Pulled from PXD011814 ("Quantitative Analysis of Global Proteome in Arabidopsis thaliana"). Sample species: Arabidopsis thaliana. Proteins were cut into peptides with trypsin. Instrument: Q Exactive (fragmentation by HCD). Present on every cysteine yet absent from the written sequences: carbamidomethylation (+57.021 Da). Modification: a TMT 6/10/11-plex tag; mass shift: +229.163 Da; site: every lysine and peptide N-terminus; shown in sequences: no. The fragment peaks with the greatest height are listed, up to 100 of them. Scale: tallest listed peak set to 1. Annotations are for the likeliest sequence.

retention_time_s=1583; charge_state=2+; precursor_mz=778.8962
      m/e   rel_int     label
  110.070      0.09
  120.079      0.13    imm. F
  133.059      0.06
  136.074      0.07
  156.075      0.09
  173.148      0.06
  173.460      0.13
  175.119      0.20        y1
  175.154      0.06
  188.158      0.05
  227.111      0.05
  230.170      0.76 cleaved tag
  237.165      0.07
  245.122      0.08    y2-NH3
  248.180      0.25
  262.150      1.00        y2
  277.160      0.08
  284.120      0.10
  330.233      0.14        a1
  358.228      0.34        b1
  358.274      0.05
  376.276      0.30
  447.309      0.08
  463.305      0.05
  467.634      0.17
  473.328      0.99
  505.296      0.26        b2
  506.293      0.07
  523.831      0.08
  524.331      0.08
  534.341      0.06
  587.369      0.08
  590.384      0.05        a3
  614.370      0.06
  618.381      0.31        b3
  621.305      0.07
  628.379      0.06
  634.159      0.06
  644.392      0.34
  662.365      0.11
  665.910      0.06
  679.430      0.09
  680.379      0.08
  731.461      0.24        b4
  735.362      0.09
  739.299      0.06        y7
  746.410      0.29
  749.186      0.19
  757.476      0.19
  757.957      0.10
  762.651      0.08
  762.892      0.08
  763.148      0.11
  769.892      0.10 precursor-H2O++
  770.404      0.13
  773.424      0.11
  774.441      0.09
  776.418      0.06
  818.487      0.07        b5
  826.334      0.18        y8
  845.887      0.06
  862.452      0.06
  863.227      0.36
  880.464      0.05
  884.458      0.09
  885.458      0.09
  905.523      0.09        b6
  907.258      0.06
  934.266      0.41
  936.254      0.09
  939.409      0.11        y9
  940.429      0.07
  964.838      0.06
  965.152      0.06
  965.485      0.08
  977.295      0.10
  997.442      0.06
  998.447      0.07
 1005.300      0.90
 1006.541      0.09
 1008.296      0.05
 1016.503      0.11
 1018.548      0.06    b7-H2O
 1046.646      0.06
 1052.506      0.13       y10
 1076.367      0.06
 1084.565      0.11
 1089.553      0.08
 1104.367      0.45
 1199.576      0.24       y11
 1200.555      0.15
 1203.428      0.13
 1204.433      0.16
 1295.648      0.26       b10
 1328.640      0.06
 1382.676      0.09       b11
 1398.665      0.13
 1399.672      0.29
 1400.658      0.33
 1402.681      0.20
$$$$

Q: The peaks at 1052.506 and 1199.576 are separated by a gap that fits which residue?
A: The gap is 147.070, which matches phenylalanine (F), residue mass 147.068.

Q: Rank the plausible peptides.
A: QFLISSMSGDSR
Posterior probability: 90%
Lower-ranked matches: none found

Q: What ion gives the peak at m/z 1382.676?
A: The peak at m/z 1382.676 is b11: the first 11 residues (QFLISSMSGDS), charge 1+.